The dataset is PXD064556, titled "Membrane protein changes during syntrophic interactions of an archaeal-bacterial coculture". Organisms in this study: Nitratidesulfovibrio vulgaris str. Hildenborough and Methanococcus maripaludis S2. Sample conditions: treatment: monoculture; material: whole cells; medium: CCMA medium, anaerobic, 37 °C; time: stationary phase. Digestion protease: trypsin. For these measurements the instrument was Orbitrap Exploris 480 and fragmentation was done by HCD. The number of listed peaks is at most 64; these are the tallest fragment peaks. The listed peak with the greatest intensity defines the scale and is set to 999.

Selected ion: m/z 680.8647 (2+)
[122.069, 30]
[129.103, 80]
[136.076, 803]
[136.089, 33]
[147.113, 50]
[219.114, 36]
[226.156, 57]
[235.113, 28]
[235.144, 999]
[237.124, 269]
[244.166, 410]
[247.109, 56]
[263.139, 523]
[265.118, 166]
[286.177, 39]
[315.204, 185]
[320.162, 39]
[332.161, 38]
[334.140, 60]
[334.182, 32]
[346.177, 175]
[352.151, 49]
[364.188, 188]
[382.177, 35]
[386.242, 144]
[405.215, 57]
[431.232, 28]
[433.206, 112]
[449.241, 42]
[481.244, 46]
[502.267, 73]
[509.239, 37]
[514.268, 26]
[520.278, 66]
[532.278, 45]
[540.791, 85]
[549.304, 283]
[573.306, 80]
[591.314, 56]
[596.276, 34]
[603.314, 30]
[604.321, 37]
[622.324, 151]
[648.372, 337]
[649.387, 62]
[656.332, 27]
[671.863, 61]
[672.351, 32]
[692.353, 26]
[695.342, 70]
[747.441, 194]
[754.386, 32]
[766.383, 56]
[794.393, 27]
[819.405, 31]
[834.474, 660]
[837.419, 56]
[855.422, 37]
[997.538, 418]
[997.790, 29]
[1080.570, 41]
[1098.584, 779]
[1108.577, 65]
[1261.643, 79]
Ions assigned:
| m/z | ion |
|---|---|
| 147.113 | y1 +K |
| 244.166 | y2 +P |
| 315.204 | y3 +A |
| 386.242 | y4 +A |
| 549.304 | y5 +Y |
| 648.372 | y6 +V |
| 747.441 | y7 +V |
| 834.474 | y8 +S |
| 997.538 | y9 +Y |
| 1098.584 | y10 +T |
| 1261.643 | y11 +Y |
| 263.139 | b2 +VY |
| 364.188 | b3 +T |
| 129.103 | y1-H2O |
| 226.156 | y2-H2O |
| 532.278 | y5-NH3 |
| 1080.570 | y10-H2O |
| 540.791 | y10-H2O++ |
| 622.324 | y11-H2O++ |
| 346.177 | b3-H2O |
| 509.239 | b4-H2O |
| 596.276 | b5-H2O |
| 695.342 | b6-H2O |
| 235.144 | a2 |
| 671.863 | precursor-H2O++ |
| 672.351 | precursor-NH3++ |
| 237.124 | internal-YT-CO |
| 247.109 | internal-YT-H2O |
| 265.118 | internal-YT |
| 286.177 | internal-SVV |
| 334.140 | internal-TYS-H2O |
| 352.151 | internal-TYS |
| 405.215 | internal-VYAA |
| 449.241 | internal-YSVV |
| 136.076 | immonium Y |
Candidates:
  VYTYSVVYAAPK (confidence 99%)
Modifications: none; Chemical formula: C66H97N13O18; Error: +5.4 ppm; Share of listed intensity explained: 86%; Cleavages seen: 11 of 11; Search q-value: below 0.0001; Order taken from the database: none